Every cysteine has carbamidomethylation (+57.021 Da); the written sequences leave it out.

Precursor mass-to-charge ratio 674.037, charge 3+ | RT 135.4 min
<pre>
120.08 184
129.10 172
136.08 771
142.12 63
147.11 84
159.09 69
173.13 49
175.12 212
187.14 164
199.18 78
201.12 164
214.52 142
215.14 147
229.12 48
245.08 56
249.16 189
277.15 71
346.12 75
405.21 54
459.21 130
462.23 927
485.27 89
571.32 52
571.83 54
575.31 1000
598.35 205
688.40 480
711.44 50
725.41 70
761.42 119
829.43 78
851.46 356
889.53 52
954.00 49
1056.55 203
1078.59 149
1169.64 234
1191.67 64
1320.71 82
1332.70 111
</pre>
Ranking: {"ITDEIKELGGLYILGTER": "tentative", "LTDEIKELGGLYIIGTER": "tentative"}
These differ only by I and L, which have the same mass.
Neutral mass: 2019.089 Da
Annotated peaks (first sequence): 136.08 = imm(Y); 175.12 = y1; 187.14 = a2; 215.14 = b2; 245.08 = internal DE; 249.16 = internal LY-CO; 277.15 = internal LY; 346.12 = internal TDE; 405.21 = y3; 459.21 = b4; 462.23 = y4; 575.31 = y5; 688.40 = y6; 829.43 = b7; 851.46 = y7; 954.00 = y17²⁺; 1056.55 = b10; 1078.59 = y10; 1169.64 = b11; 1191.67 = y11; 1320.71 = y12; 1332.70 = b12

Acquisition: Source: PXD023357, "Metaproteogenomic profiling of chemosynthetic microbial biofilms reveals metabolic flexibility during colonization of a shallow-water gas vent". Recorded for this sample: organism: microbial mat metagenome (Epsilon- and Gammaproteobacteria); material: filamentous microbial biofilm; setting: shallow-water marine gas vent, about 3 m depth; extract: total protein, Laemmli buffer and urea, in-gel trypsin digest; method: label-free nanoLC-MS/MS, C18, Q Exactive HF, data-dependent acquisition. Peptides were produced with trypsin as the protease.